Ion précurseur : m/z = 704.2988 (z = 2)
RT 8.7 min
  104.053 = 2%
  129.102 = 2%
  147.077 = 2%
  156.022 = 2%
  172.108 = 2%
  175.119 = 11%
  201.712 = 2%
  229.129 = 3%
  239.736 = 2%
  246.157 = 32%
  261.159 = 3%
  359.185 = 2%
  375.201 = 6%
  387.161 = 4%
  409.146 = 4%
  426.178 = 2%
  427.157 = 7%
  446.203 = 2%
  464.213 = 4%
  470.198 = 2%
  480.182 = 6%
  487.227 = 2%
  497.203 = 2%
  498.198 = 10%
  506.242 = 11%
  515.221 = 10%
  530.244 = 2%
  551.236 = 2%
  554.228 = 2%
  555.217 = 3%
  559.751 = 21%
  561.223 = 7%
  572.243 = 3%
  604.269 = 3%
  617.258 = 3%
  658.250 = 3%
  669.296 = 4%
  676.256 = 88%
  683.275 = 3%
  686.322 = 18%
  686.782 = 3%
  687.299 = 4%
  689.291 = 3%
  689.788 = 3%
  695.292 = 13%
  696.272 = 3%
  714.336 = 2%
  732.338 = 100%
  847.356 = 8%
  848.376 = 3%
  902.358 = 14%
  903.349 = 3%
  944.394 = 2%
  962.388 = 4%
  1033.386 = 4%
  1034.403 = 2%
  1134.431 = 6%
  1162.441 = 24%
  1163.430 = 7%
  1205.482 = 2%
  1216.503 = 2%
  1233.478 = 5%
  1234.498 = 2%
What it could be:
1. SSDRDDPEMEAR [0.99]
Elemental formula: C53H86N18O25S
Precursor mass error: +7.0 ppm
Intensity explained: 73%
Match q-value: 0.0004
Neutral mass: 1406.583 Da
Peak annotations:
- y1, 175.12
- y2, 246.16
- y3, 375.20
- y4, 506.24
- y6, 732.34
- y7, 847.36
- y8, 962.39
- y9++, 559.75
- y10++, 617.26
- b4, 446.20
- b5, 561.22
- b6, 676.26
- b7++, 387.16
- b8, 902.36
- b9, 1033.39
- b10, 1162.44
- b11, 1233.48
- y2-NH3, 229.13
- y6-H2O, 714.34
- y8-H2O, 944.39
- y9-NH3++, 551.24
- y10-NH3, 1216.50
- b6-H2O, 658.25
- a2, 147.08
- a11, 1205.48
- p-H2O++, 695.29
- imm. M, 104.05

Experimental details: Sample source (organism): Desulfofundulus sp. TPOSR. Recorded for this sample: strain: TPOSR (DSM 110707); genome: GCF_011393055.1; material: cells; time: mid-exponential phase. Digestion was done with trypsin. Instrument and fragmentation method: Orbitrap Exploris 480, HCD.